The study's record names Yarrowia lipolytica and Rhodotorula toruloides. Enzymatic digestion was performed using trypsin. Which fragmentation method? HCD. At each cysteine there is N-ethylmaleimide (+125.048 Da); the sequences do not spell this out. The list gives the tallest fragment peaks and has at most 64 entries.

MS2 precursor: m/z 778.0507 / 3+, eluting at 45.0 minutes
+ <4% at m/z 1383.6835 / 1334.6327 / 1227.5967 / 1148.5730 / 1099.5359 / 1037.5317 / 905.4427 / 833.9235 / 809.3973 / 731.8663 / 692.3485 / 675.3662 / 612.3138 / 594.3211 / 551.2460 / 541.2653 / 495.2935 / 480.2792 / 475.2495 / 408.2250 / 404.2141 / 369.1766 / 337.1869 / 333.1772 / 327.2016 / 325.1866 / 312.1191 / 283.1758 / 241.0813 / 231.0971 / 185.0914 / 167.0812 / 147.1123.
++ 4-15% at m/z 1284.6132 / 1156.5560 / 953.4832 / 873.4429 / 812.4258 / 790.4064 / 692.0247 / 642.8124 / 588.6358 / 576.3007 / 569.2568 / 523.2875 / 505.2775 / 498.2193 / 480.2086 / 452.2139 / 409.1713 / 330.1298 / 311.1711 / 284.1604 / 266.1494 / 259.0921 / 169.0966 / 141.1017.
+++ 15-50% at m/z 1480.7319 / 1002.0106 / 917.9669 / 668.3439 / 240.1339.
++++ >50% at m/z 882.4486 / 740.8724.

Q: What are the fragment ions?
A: 147.1123 y1 +K, 333.1772 y3 +AD, 404.2141 y4 +A, 475.2495 y5 +A, 576.3007 y6 +T, 675.3662 y7 +V, 812.4258 y8 +H, 1099.5359 y11 +SEA, 1156.5560 y12 +G, 1227.5967 y13 +A, 1284.6132 y14 +G, 642.8124 y14 2+, 1383.6835 y15 +V, 692.3485 y15 2+, 1480.7319 y16 +P, 740.8724 y16 2+, 790.4064 y17 2+ +V, 833.9235 y18 2+ +S, 882.4486 y19 2+ +P, 917.9669 y20 2+ +A, 953.4832 y21 2+ +A, 1002.0106 y22 2+ +P, 668.3439 y22 3+, 1037.5317 y23 2+ +A, 692.0247 y23 3+, 259.0921 b2 +EE, 330.1298 b3 +A, 498.2193 b5 +PA, 569.2568 b6 +A, 541.2653 y11-H2O 2+, 731.8663 y16-H2O 2+, 873.4429 y19-H2O 2+, 241.0813 b2-H2O, 312.1191 b3-H2O, 409.1713 b4-H2O, 480.2086 b5-H2O, 551.2460 b6-H2O, 231.0971 a2, 141.1017 internal-AP-CO, 167.0812 internal-PS-H2O, 169.0966 internal-AP, 185.0914 internal-PS, 240.1339 internal-APA, 266.1494 internal-PSV-H2O, 284.1604 internal-PSV, 311.1711 internal-APAA, 325.1866 internal-PVGA, 337.1869 internal-PAAP, 369.1766 internal-EAPA, 480.2792 internal-PSVPV, 523.2875 internal-PAAPSV

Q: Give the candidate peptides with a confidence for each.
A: EEAPAAPSVPVGAGSEAHVTAAADK [99%]